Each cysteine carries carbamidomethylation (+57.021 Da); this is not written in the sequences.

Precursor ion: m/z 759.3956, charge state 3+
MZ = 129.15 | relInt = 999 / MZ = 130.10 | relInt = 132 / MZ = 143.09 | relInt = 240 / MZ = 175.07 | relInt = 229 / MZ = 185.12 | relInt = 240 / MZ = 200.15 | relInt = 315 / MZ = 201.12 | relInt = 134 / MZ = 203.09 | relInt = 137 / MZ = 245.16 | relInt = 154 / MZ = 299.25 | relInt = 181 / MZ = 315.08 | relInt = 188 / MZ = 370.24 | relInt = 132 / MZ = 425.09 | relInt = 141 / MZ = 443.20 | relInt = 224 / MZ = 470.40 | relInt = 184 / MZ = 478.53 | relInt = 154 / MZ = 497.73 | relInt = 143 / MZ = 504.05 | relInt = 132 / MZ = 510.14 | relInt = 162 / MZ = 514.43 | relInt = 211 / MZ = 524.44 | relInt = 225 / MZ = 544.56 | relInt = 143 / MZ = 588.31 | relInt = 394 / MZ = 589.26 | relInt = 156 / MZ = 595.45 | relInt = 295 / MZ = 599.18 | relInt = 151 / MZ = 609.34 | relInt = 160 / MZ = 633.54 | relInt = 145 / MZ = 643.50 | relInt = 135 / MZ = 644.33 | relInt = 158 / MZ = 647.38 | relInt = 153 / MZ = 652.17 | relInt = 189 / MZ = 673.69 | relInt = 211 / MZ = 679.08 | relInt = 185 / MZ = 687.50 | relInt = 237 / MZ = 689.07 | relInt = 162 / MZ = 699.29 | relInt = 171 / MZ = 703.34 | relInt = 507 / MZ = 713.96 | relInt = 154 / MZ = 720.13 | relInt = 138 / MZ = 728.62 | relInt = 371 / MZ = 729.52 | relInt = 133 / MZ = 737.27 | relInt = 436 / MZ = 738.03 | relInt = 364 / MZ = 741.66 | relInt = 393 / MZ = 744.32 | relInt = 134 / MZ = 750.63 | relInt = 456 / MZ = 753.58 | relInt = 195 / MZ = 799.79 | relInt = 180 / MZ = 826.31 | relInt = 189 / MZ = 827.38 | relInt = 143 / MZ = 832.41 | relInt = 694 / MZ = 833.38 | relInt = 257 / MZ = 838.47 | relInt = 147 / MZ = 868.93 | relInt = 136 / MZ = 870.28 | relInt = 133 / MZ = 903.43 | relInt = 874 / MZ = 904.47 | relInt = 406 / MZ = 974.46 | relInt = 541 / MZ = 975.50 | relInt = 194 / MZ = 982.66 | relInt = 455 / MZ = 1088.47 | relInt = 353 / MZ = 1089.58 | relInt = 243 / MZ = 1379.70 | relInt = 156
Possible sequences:
1. [Acetyl]-AAKGGTVKAASGFNAAEDAQTLR	99%
Modifications: acetylation on the N-terminus; Precursor mass error: +4.1 ppm; Matched intensity: 43%; Cleavages seen: 12 of 22; Precursor neutral mass: 2275.165 Da; Residues whose order the peaks leave open: A1-A2, G5-A9, S11-F13, A19-L22
Peaks accounted for:
175.07,y1
185.12,b2
370.24,b4
588.31,y5
589.26,y5 isotope
609.34,b7-H2O or y11-H2O++
652.17,b14++
687.50,b15++
703.34,y6
713.96,b16-H2O++
753.58,parent-H2O+++
826.31,b9
832.41,y7
833.38,y7 isotope
903.43,y8
904.47,y8 isotope
974.46,y9
975.50,y9 isotope
982.66,y20++
1088.47,y10
1089.58,y10 isotope
1379.70,y13

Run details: The material is from Sus scrofa domesticus. Sample conditions: strain: Duroc; material: seminal plasma extracellular vesicles; method: nano-LC C18, Orbitrap Fusion Lumos, positive mode, data-dependent acquisition. Proteolytic enzyme: trypsin. Fragmentation | HCD. Fragment masses are of low resolution, good to about 0.5 m/z.